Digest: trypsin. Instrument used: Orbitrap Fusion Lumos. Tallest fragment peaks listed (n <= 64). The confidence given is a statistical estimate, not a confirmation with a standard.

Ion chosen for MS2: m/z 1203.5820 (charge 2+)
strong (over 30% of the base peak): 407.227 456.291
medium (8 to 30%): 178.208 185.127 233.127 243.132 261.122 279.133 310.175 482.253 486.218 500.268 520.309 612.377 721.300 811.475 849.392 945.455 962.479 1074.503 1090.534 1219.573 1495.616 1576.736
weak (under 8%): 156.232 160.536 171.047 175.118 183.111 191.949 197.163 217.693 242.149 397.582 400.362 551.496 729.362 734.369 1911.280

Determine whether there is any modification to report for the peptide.
No modifications to list.

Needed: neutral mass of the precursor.
2405.149 Da, found by subtracting 1.00728 from the m/z and multiplying the difference by 2.

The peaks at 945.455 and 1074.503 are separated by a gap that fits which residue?
They sit 129.048 apart, and that matches glutamate (E) (residue mass 129.043).

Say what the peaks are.
y2 +YK 310.175, y3 +P 407.227, y4 +L 520.309, y7 +DFY 945.455, y8 +E 1074.503, b4 500.268, b6 +SF 734.369, b7 +D 849.392, b8 +L 962.479, b9 +Q 1090.534, b10 +E 1219.573, b13 +IED 1576.736, b4-H2O 482.253, PY-CO internal 233.127, LQ internal 242.149, IE internal 243.132, PY internal 261.122, DLQE internal 486.218

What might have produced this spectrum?
KIEESFDLQEIEDFYLPYK
Confidence: firm

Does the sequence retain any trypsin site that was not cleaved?
Yes: after K1 (1 in all).

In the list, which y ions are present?
y2, y3, y4, y7 and y8.

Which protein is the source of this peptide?
RNA binding S1 domain protein (Fjoh_1021, A5FL63), residues 87 to 105.